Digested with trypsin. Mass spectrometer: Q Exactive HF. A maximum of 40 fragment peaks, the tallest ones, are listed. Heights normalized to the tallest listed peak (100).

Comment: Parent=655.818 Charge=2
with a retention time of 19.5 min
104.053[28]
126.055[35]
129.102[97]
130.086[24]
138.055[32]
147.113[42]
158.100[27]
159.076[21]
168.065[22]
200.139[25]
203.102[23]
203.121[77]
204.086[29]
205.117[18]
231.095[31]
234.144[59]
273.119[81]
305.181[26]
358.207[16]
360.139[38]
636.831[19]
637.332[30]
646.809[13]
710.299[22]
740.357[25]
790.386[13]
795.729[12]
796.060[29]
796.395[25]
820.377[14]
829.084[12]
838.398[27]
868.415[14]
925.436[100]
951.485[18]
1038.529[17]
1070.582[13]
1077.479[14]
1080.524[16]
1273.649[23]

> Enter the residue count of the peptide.
Residue count: 13.

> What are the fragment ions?
147.11 [y1 +K]; 234.14 [y2 +S]; 305.18 [y3 +A]; 740.36 [y7]; 868.42 [y8 +Q]; 925.44 [y9 +G]; 1038.53 [y10 +I]; 159.08 [b2 +TG]; 273.12 [b3 +N]; 129.10 [y1-H2O]; 130.09 [y1-NH3]; 358.21 [y4-H2O]; 646.81 [precursor-H2O²⁺]

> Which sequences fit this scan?
TGNIGQSNYAASK
Estimated confidence: firm, 99%
Lower-ranked matches: none close

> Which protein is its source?
(3R)-3-hydroxyacyl-CoA dehydrogenase (A0A7M7QZZ2), residues 151 to 163.

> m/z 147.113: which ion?
mz=147.113; ion=y1; description=the last residue (K), charge 1+